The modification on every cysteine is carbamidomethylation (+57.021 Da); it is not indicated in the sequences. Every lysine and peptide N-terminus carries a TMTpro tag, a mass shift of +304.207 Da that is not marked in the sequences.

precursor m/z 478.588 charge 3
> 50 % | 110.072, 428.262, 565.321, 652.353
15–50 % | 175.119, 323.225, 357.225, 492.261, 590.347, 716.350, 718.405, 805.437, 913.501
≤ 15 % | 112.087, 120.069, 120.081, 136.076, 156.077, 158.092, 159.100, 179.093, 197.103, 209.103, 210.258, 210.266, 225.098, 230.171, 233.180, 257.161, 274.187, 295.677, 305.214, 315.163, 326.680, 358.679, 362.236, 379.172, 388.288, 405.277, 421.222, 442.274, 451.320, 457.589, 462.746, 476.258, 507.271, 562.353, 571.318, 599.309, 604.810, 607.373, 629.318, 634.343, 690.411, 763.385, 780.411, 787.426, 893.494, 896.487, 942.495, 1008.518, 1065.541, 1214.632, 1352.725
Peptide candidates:
  GDLQSHAM[Oxidation]VR	0.99
Modifications: oxidation on M8 | Calculated mass: 1432.7417 Da | Backbone bonds with an ion: 8 of 9 | Species: Python bivittatus | Order taken from the database: D2-L3
Labelled peaks:
y1 175.119
y2 274.187
y3 421.222
y4 492.261
y5 629.318
y5^2+ 315.163
y6 716.350
y6^2+ 358.679
b1 362.236
b3 590.347
b4 718.405
b5 805.437
b6 942.495
b7^2+ 507.271
y1-17 158.092
y2-17 257.161
y3-64 357.225
y4-64 428.262
y5-64 565.321
y6-64 652.353
y6-64^2+ 326.680
y7-64 780.411
y8-64 893.494
y9-64 1008.518
b5-18 787.426
b6-18^2+ 462.746
a3 562.353
a4 690.411
internal SH-28 197.103
internal HA 209.103
internal SH 225.098
immonium H 110.072
immonium R-17 112.087
tag ion 305.214

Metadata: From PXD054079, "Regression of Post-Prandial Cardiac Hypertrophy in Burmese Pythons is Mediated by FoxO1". Source species: Python bivittatus. Experimental condition: material: heart ventricle tissue; mixed: pooled feeding timepoints (TMT multiplex). Enzyme: trypsin. The experiment used Q Exactive HF-X as its mass spectrometer. Fragments with a clear isotope pattern were recalculated as singly charged ions.